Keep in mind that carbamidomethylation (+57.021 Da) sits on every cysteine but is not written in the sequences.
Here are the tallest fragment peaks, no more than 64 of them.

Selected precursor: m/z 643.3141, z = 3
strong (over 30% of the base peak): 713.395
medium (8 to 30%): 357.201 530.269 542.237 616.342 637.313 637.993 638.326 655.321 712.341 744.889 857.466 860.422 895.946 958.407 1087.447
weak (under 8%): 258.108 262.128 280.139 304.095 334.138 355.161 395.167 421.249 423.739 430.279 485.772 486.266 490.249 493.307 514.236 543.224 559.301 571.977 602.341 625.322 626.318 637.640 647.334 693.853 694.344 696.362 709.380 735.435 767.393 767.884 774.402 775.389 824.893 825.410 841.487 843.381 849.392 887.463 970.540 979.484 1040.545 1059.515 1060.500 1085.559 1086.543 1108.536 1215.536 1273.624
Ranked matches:
#1 HAADFIGMDEKPGEALAR (prob. 99%)
Modifications: none | Molecular formula: C83H130N24O27S | Explained intensity: 67% | Observed mass: 1926.920 Da | Order taken from the database: G13-E14, A15-R18
Annotated peaks: 713.40 -> y7+, 860.42 -> y16++, 1087.45 -> b10+, 357.20 -> y7++, 655.32 -> b6+, 958.41 -> b9+, 616.34 -> y6+, 712.34 -> b7+, 542.24 -> b5+, 895.95 -> y17++, 637.31 -> y12++, 1273.62 -> y12+, 430.28 -> y4+, 841.49 -> y8+, 637.64 -> p-NH3+++, 395.17 -> b4+, 767.39 -> y14++, 421.25 -> y8++, 970.54 -> y9+, 485.77 -> y9++, 1085.56 -> y10+, 843.38 -> b8+, 355.16 -> internal-PGEA, 304.10 -> internal-GMD, 262.13 -> b3-H2O+, 258.11 -> internal-AAD, 824.89 -> y15++, 1215.54 -> b11+, 280.14 -> b3+, 693.85 -> y13++, 696.36 -> y7-NH3+, 334.14 -> internal-ADF

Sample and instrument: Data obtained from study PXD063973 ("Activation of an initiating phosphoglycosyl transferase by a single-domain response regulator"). The sample is from Myxococcus xanthus DK 1622. Conditions of this sample: strain: DK1622 background; material: cells. The proteins were cleaved with trypsin. Acquired on Orbitrap Exploris 480 with HCD.